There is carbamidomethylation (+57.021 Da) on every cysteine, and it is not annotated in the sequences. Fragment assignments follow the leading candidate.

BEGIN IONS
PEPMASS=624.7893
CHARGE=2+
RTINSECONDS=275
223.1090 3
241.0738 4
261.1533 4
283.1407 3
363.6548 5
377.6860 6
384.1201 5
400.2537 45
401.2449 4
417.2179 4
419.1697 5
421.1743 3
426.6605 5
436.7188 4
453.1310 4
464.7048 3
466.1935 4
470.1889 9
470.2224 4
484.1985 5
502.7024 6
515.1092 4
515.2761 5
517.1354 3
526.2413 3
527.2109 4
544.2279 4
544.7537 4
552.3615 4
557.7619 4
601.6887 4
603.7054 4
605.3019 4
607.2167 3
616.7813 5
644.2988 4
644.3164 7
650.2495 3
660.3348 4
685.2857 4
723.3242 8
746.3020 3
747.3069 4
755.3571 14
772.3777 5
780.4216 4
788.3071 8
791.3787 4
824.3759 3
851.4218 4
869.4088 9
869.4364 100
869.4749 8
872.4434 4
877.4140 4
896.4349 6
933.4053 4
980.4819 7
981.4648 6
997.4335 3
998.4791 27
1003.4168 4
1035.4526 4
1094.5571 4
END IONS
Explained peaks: 869.4364 = y8; 400.2537 = y4; 998.4791 = y9; 755.3571 = y7-NH3; 470.1889 = PQED internal; 644.3164 = y6; 980.4819 = y9-H2O; 981.4648 = y9-NH3; 377.6860 = y7-H2O 2+; 484.1985 = EPQE internal; 515.2761 = y5; 772.3777 = y7; 851.4218 = y8-H2O; 1003.4168 = b9; 223.1090 = a2
Sequence: SYEPQEDPGVK (0.99)
PTMs: none; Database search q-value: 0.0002; Protein's organism: Mus musculus

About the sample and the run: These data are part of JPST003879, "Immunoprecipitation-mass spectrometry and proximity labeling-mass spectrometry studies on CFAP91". The sample was obtained from Mus musculus. Conditions of this sample: method: nanoLC-MS/MS, timsTOF Pro. Proteins were digested with trypsin.